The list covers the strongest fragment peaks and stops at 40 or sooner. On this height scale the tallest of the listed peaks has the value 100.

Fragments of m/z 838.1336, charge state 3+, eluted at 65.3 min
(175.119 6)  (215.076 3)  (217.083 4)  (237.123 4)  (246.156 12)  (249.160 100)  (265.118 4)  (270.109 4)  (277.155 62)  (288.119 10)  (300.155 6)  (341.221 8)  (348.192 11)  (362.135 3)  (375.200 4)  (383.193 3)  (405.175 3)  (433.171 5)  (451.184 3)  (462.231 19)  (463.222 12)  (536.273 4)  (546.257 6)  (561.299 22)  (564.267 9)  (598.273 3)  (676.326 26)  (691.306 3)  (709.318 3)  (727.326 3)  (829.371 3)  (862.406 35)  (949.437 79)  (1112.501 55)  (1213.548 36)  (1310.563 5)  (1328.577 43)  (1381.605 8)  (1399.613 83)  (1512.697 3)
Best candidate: none found
Precursor neutral mass: 2511.379 Da

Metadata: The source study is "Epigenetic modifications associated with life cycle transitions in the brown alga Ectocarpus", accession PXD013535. Species sampled: Ectocarpus siliculosus. Sample conditions: strain: Ec32; material: histones from isolated nuclei; extract: acid-extracted histones, SDS-PAGE gel band, protease digest. Digestion protease: trypsin. For these measurements the instrument was Q Exactive HF-X and fragmentation was done by HCD.